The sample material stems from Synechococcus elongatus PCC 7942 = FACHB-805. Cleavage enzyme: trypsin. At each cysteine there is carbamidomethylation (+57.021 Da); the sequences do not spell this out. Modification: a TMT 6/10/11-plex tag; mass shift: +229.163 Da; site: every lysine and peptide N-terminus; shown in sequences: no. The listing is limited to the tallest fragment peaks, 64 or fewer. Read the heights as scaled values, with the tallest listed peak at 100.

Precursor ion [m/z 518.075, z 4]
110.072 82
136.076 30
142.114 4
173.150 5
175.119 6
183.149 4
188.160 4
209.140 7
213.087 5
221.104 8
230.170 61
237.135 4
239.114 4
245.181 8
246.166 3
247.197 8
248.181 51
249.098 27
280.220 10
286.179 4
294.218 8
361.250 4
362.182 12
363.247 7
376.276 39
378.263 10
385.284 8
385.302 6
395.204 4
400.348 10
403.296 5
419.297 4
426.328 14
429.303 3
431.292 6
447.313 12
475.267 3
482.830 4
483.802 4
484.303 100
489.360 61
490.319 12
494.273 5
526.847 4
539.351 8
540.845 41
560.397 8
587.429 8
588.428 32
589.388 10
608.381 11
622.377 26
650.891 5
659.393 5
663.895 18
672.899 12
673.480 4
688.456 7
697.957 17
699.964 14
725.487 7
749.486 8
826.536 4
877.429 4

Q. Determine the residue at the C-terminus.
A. K = lysine.

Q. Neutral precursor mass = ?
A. From (m/z − 1.00728) × 4 we get 2068.271 Da.

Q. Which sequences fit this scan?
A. KPAPDIYTHVLK 0.99

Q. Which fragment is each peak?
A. y1 +K at 376.276 | y2 +L at 489.360 | y2^2+ at 245.181 | y3 +V at 588.428 | y4 +H at 725.487 | y4^2+ at 363.247 | y5 +T at 826.536 | b1 +K at 587.429 | b1^2+ at 294.218 | b3^2+ +PA at 378.263 | b5^2+ +PD at 484.303 | b6^2+ +I at 540.845 | b7^2+ +Y at 622.377 | b8^2+ +T at 672.899 | b8-18^2+ at 663.895 | internal HV-28 at 209.140 | internal PD at 213.087 | internal TH-18 at 221.104 | internal HV at 237.135 | internal TH at 239.114 | imm. H at 110.072 | imm. Y at 136.076 | whole tag at 230.170

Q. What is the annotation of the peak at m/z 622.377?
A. m/z 622.377 is due to b7^2+, that is, the first 7 residues (KPAPDIY), charge 2+.

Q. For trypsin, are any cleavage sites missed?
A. It has none.